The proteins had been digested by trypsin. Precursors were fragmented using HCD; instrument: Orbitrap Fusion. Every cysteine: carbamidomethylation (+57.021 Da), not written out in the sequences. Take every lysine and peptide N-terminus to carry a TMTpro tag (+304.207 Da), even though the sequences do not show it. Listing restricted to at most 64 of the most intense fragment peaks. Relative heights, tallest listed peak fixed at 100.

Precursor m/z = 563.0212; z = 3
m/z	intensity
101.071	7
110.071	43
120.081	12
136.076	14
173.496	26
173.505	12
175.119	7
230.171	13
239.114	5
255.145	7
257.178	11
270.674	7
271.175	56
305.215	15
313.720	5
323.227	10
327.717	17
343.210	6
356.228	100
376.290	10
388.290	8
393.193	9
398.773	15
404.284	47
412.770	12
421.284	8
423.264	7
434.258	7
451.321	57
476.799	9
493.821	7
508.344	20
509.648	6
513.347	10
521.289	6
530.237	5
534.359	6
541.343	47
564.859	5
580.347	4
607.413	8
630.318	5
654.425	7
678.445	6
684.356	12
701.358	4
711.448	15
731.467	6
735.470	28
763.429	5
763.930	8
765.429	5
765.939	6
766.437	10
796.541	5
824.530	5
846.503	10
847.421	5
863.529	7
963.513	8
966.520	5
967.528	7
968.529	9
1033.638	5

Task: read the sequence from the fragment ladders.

The precursor has m/z 563.0212 and charge 3+, which gives a neutral mass of 1686.042 Da.

y series, reading in from the C-terminus, initial value water plus a proton (19.018):
y1 451.321: +432.303 = K(+304.21)
y3 678.445: +227.124 = tentatively A + R, or L/I + N, or Q + V, order unknown
y4 735.470: +57.025 = G
y5 863.529: +128.059 = Q
y7 1033.638: +170.109 = tentatively A + V, or G + L/I, order unknown
Delta mass, final y ion to intact peptide (MH+): 653.41 = a gap (residues unknown)

b series (read from the N-terminus; start 1.007, a proton):
b1 404.284: +403.277 = V with the terminal +304.21
b2 541.343: +137.059 = H
b3 654.425: +113.082 = L/I
b4 711.448: +57.023 = G
b5 824.530: +113.082 = L/I

Together the steps give VHLGLQG[gap 227.124]K, with each open stretch written as its mass. L stands for leucine or isoleucine, which have the same mass.

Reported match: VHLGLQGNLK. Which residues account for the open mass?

NL accounts for the 227.124 gap (calc. 227.127).
The whole peptide comes to 1686.044 Da, against 1686.042 measured.

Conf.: firm
Annotation: imm(Q) = 101.07, imm(H) = 110.07, b(2)++ = 271.18, tag ion = 305.22, b(3)++ = 327.72, b(4)++ = 356.23, a(1)+ = 376.29, b(1)+ = 404.28, b(5)++ = 412.77, y(1)+ = 451.32, b(6)++ = 476.80, a(2)+ = 513.35, b(2)+ = 541.34, b(3)+ = 654.43, y(3)+ = 678.45, b(4)+ = 711.45, y(4)+ = 735.47, a(5)+ = 796.54, b(5)+ = 824.53, y(5)-NH3+ = 846.50, y(5)+ = 863.53, y(7)+ = 1033.64